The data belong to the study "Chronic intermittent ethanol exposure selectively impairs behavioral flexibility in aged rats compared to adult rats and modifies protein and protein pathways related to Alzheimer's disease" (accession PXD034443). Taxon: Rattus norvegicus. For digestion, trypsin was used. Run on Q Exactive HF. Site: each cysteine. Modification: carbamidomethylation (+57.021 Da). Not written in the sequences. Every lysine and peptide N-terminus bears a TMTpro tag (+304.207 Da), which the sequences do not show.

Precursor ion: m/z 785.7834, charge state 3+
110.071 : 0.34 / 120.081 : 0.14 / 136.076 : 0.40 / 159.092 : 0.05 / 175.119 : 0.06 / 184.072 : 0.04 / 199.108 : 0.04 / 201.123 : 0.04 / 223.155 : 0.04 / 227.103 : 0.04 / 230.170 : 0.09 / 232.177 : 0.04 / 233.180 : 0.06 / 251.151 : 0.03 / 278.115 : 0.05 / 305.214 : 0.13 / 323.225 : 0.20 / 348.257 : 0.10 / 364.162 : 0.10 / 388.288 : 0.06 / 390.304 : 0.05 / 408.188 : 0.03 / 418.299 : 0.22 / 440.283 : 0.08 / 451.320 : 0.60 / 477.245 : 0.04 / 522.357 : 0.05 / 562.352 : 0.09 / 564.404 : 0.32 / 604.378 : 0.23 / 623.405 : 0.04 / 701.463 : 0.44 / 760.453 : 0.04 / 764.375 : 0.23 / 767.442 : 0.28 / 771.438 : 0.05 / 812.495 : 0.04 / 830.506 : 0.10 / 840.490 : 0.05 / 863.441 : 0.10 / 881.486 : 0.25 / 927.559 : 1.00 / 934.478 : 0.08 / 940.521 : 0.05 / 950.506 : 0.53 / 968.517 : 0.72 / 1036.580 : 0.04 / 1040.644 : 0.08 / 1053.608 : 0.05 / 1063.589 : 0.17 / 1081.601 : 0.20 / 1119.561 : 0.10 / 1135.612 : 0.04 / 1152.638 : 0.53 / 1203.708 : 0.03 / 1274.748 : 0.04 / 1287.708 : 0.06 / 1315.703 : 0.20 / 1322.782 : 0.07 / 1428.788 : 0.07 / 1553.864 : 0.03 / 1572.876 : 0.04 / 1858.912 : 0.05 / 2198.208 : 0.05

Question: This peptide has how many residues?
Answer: It has 14 residues.

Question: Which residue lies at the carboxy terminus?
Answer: K = lysine.

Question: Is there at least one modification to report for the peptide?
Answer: No, none.

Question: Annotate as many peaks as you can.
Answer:
451.320,y1 +K
564.404,y2 +I
701.463,y3 +H
830.506,y4 +E
927.559,y5 +P
1040.644,y6 +I
1203.708,y7 +Y
1274.748,y8 +A
418.299,b1 +L
604.378,b2 +W
767.442,b3 +Y
881.486,b4 +N
968.517,b5 +S
1081.601,b6 +I
1152.638,b7 +A
1315.703,b8 +Y
1428.788,b9 +I
812.495,y4-H2O
950.506,b5-H2O
1063.589,b6-H2O
1135.612,b7-NH3
390.304,a1
940.521,a5
1053.608,a6
1287.708,a8
199.108,int. PE-CO
201.123,int. SI
223.155,int. HI-CO
227.103,int. PE
251.151,int. HI
278.115,int. YN
364.162,int. PEH
477.245,int. IPEH
110.071,immonium H
136.076,immonium Y
159.092,immonium W
305.214,tag ion

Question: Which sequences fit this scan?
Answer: LWYNSIAYIPEHIK
How sure: 0.99
Other possibilities: none found

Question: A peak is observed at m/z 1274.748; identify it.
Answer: The signal at m/z 1274.748 corresponds to y8, namely the last 8 residues (AYIPEHIK), charge 1+.

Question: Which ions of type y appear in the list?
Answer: y1, y2, y3, y4, y5, y6, y7 and y8.